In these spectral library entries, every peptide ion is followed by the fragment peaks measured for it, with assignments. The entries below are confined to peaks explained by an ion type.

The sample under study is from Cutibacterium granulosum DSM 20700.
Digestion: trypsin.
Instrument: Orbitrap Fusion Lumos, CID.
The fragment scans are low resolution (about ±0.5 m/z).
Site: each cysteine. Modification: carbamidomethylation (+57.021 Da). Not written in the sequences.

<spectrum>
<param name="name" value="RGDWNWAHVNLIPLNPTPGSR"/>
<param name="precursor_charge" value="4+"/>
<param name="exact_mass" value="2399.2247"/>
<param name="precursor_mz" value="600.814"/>
<peaks>
  <ion mz="416.2" intensity="50.93" assignment="y4"/>
  <ion mz="417.2" intensity="9.20" assignment="y4 M+1"/>
  <ion mz="470.0" intensity="16.86" assignment="y9^2+"/>
  <ion mz="614.3" intensity="47.80" assignment="y6"/>
  <ion mz="615.3" intensity="13.33" assignment="y6 M+1"/>
  <ion mz="662.5" intensity="14.22" assignment="b17^3+"/>
  <ion mz="675.6" intensity="21.31" assignment="b11^2+"/>
  <ion mz="728.4" intensity="9.39" assignment="y7"/>
  <ion mz="732.2" intensity="100.00" assignment="b12^2+"/>
  <ion mz="837.1" intensity="17.71" assignment="b14^2+"/>
  <ion mz="894.1" intensity="22.83" assignment="b15^2+"/>
  <ion mz="920.6" intensity="6.14" assignment="y9-H2O"/>
</peaks>
</spectrum>
Estimated probability: 0.99